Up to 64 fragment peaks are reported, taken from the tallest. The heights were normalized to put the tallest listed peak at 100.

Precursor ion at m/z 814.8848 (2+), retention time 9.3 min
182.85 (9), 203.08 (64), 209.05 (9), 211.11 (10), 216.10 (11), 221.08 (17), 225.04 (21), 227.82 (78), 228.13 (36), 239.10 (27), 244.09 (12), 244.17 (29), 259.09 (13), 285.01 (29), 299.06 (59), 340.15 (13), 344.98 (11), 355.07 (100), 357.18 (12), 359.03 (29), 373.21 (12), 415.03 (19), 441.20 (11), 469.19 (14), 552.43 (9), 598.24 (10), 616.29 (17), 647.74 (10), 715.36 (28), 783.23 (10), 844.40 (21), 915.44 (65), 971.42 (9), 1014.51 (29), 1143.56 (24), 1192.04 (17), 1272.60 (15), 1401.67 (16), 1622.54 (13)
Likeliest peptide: LNEEEVAEVNEEPK
Estimated probability: 99%
Modifications: none
Molecular formula: C68H109N17O29
Theoretical neutral mass: 1627.7577 Da
Explained intensity: 36%
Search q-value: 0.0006
Matched peaks: 211.11 (b2-NH3) | 228.13 (b2) | 244.17 (y2) | 340.15 (b3-NH3) | 357.18 (b3) | 373.21 (y3) | 469.19 (b4-NH3) | 598.24 (b5-NH3) | 616.29 (y5) | 715.36 (y6) | 844.40 (y7) | 915.44 (y8) | 1014.51 (y9) | 1143.56 (y10) | 1272.60 (y11)

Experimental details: Proteolysis was carried out with trypsin. The instrument in this experiment was Orbitrap Exploris 240.